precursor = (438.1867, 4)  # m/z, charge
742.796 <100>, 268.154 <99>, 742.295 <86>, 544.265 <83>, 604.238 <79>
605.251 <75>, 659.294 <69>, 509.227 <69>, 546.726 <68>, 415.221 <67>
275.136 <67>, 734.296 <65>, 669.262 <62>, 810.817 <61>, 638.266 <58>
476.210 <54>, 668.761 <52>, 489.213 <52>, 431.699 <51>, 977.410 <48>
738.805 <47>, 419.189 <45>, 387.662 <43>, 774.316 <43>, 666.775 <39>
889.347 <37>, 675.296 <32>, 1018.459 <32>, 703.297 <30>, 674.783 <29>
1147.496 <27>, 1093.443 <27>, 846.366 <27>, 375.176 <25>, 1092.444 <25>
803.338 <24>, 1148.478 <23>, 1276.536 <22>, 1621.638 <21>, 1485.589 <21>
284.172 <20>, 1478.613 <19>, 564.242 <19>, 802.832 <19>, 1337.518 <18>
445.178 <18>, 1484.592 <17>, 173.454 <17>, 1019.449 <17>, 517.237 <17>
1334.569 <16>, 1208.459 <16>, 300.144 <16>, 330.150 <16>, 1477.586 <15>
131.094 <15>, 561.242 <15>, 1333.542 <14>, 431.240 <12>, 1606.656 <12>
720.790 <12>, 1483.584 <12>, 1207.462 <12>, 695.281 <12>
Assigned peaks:
284.172 y2
431.240 y3
131.094 z1
268.154 z2
415.221 z3
544.265 z4
659.294 z5
330.150 z5++
774.316 z6
387.662 z6++
889.347 z7
445.178 z7++
509.227 z8++
638.266 z10++
666.775 z11++
695.281 z12++
738.805 z13++
802.832 z14++
275.136 c2
419.189 c4
476.210 c5
605.251 c6
734.296 c7
431.699 c8++
977.410 c9
489.213 c9++
1092.444 c10
546.726 c10++
1207.462 c11
604.238 c11++
668.761 c12++
1483.584 c13
742.295 c13++
810.817 c14++
1147.496 z9+H
1276.536 z10+H
669.262 c12++ iso1
742.796 c13++ iso1
803.338 z14++ iso1
1093.443 c10 iso1
1208.459 c11 iso1
1484.592 c13 iso1
1485.589 c13 iso2
Rank 1: EQSGGEEKDDDEFHK
Conf.: 99%
PTMs: none
Formula: C71H104N20O32
Error: +2.9 ppm
Matched intensity: 82%
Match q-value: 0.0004
Protein: Sodium channel protein type 1 subunit alpha (Scn1a, A2APX8)
Location: 508-522

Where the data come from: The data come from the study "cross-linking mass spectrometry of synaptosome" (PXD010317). Sample organism: Mus musculus. Conditions of this sample: run type: fraction series; strain: C57BL/6; material: cerebellum; extract: synaptosome fraction; treatment: DSSO cross-linking; fraction: SCX fraction 17. enzyme=trypsin. Which instrument and fragmentation? LTQ Orbitrap Elite and ETD.